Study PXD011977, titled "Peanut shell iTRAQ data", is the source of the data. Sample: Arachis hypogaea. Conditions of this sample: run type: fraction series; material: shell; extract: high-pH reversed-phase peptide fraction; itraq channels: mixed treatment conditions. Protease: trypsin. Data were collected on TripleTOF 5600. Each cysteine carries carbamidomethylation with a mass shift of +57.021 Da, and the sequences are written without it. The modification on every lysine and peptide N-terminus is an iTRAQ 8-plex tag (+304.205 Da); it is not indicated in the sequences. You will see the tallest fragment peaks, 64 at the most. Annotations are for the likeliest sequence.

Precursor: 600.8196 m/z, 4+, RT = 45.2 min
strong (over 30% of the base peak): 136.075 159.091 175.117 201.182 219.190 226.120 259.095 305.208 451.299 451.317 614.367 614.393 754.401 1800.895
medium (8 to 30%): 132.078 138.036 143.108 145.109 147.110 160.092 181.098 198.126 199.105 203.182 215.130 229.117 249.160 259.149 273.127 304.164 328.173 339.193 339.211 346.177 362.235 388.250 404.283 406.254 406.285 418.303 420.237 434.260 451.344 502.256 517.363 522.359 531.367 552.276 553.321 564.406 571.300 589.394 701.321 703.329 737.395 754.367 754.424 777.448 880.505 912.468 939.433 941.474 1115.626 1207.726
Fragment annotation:
451.317: y1
614.393: y2
777.448: y3
1115.626: y6
406.254: b1
553.321: b2
754.401: b4
346.177: internal PTF
136.075: Imm-Y
159.091: Imm-W
First choice: TFSNWPTFPQLYYK (99%)
Chemical formula: C103[13C]14H166N24[15N]2O28
Theoretical neutral mass: 2399.2775 Da
Precursor error: -11.7 ppm
Bond coverage: 7 of 13
Precursor neutral mass: 2399.249 Da